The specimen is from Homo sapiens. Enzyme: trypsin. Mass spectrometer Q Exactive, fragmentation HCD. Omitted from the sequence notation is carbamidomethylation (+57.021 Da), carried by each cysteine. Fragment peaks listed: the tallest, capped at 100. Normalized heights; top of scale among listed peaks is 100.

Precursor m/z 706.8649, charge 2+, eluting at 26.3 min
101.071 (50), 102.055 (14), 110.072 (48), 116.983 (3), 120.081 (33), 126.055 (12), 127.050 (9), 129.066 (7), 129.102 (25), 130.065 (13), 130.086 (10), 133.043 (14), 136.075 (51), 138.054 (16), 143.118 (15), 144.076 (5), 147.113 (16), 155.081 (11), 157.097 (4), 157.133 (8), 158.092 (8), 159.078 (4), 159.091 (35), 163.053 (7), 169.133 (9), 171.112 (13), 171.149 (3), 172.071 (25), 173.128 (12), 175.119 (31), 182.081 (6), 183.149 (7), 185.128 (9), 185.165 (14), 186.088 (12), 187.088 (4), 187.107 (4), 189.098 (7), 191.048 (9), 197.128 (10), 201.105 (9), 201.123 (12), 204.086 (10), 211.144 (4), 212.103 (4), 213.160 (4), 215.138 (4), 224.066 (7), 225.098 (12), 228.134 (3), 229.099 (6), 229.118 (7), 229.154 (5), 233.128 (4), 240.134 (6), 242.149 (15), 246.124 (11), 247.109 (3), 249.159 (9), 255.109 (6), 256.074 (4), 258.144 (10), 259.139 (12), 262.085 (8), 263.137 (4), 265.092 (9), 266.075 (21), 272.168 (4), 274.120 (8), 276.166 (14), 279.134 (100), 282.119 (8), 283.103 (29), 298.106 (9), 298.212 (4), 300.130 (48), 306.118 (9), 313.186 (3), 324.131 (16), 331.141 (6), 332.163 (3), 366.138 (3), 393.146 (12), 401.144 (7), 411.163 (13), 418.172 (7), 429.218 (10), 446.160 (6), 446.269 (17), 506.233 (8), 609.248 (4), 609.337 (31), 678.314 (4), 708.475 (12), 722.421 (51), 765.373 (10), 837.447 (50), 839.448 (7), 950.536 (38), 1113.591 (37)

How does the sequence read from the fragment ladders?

The neutral mass calculated from the precursor m/z 706.8649 and charge 2+ is 1411.715 Da.

The y ladder begins at 19.018 (water plus a proton) and is read from the C-terminus:
y1 175.119: +156.101 = R
y2 276.166: +101.047 = T
y4 446.269: +170.103 = possibly A + V, or G + L/I
y5 609.337: +163.068 = Y
y6 722.421: +113.084 = L/I
y7 837.447: +115.026 = D
y8 950.536: +113.089 = L/I
y9 1113.591: +163.055 = Y
Mass difference, last y ion to MH+: 299.13 = an open gap

Reading from the N-terminal end, the b series starts at a proton (1.007):
b2 172.071: +171.064 = possibly G + N
b3 300.130: +128.059 = Q

These steps get as far as {171.064}QYLDLY{170.103}TR, leaving the gaps open. Each L may be isoleucine.

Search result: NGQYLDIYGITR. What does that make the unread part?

NG accounts for the 171.064 gap (calc. 171.064).
GI accounts for the 170.103 gap (calc. 170.106).
Peptide mass: 1411.710 Da (calculated).

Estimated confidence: 99%
Ion assignments:
101.071,imm Q
136.075,imm Y
144.076,a2
158.092,y1-NH3
172.071,b2
175.119,y1
259.139,y2-NH3
276.166,y2
282.119,b3-H2O
283.103,b3-NH3
300.130,b3
446.160,b4-NH3
446.269,y4
609.337,y5
722.421,y6
837.447,y7
950.536,y8
1113.591,y9